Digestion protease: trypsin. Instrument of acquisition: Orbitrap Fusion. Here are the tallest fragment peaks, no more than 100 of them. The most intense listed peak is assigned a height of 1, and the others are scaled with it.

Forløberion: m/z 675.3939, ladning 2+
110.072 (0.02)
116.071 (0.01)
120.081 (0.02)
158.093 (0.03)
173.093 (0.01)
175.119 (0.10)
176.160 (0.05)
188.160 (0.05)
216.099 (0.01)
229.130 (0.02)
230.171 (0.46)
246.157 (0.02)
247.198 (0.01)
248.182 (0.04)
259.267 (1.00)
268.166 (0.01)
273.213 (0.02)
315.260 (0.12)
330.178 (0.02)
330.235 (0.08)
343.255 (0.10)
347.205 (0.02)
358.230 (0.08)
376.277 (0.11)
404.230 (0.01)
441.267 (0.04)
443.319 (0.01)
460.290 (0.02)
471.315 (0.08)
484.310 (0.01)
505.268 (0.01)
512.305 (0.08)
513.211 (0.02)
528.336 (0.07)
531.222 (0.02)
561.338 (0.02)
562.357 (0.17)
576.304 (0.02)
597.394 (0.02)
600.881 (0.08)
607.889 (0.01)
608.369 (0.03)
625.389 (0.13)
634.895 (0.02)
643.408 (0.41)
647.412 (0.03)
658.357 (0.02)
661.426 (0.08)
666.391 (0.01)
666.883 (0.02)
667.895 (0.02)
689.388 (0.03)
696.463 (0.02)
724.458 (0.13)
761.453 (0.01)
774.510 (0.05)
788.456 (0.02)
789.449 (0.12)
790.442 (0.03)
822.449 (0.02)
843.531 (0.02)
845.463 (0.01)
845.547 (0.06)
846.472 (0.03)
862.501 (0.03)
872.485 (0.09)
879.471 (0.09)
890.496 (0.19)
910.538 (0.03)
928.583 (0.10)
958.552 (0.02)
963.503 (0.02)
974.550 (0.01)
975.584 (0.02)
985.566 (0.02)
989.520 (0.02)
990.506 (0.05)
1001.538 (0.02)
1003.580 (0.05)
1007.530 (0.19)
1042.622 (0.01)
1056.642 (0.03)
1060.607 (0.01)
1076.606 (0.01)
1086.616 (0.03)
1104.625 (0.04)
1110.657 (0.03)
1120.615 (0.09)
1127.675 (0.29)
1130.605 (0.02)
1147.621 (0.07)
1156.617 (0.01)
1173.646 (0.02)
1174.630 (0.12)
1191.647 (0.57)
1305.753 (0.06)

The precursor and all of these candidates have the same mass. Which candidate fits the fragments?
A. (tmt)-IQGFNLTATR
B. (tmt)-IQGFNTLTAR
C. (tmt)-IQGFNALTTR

B, (tmt)-IQGFNTLTAR. The matched b and y ions number 11 for A, 15 for B and 9 for C.

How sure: 90%
Interpreted peaks: 230.171 cleaved tag | 1007.530 y9 | 890.496 b6 | 789.449 b5 | 315.260 a1 | 175.119 y1 | 343.255 b1 | 879.471 y8 | 872.485 b6-H2O | 471.315 b2 | 528.336 b3 | 990.506 y9-NH3 | 1003.580 b7 | 1104.625 b8 | 862.501 a6 | 158.093 y1-NH3 | 1086.616 b8-H2O | 120.081 imm F | 989.520 y9-H2O | 330.178 y3-NH3 | 229.130 y2-NH3 | 658.357 y6-NH3 | 666.883 p-NH3++ | 822.449 y7 | 347.205 y3 | 460.290 y4 | 975.584 a7 | 561.338 y5 | 246.157 y2 | 985.566 b7-H2O | 666.391 p-H2O++ | 443.319 a2 | 761.453 a5